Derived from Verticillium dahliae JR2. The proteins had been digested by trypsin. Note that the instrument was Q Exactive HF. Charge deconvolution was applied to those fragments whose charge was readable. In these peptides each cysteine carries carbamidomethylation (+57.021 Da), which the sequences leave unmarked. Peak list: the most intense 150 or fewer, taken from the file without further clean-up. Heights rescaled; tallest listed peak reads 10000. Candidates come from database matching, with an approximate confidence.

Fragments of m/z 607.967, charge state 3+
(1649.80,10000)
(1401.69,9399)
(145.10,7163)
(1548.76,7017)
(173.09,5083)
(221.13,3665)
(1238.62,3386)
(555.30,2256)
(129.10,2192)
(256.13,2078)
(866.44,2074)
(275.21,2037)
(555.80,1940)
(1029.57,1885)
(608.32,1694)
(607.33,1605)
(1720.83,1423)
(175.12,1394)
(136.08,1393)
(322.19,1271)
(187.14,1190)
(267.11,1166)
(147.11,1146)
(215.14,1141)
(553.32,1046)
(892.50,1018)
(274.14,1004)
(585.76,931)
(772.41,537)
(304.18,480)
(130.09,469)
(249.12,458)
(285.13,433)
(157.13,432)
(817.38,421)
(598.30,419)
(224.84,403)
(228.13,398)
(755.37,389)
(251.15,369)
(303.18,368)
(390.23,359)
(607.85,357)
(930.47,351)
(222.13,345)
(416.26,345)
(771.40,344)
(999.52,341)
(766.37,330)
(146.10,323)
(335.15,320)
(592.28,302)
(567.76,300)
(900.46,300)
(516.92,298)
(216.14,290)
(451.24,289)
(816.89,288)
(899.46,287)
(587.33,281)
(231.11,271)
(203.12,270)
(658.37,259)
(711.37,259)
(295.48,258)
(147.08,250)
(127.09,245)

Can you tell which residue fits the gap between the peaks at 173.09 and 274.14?
A residue mass of 101.05, that of threonine (T), matches the observed gap of 101.05.

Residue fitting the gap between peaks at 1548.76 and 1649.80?
A difference of 101.04 is observed; it matches threonine (T), residue mass 101.05.

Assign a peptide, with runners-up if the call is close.
TATFYESRPSEHLAGR
ID confidence: 99%
Not ruled out: none found

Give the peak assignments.
136.08 -> Imm-Y, 145.10 -> a2, 146.10 -> a2 isotope, 173.09 -> b2, 175.12 -> y1, 221.13 -> internal TF-28, 222.13 -> internal TF-28 isotope, 231.11 -> internal TF-18, 249.12 -> internal TF, 251.15 -> internal HL, 256.13 -> b3-18, 267.11 -> internal EH, 274.14 -> b3, 303.18 -> y3, 322.19 -> internal HLA, 416.26 -> y4, 516.92 -> y13(3+), 553.32 -> y5, 766.37 -> y13-17(2+), 816.89 -> y14-17(2+), 866.44 -> y8, 1238.62 -> y11, 1401.69 -> y12, 1548.76 -> y13, 1649.80 -> y14, 1720.83 -> y15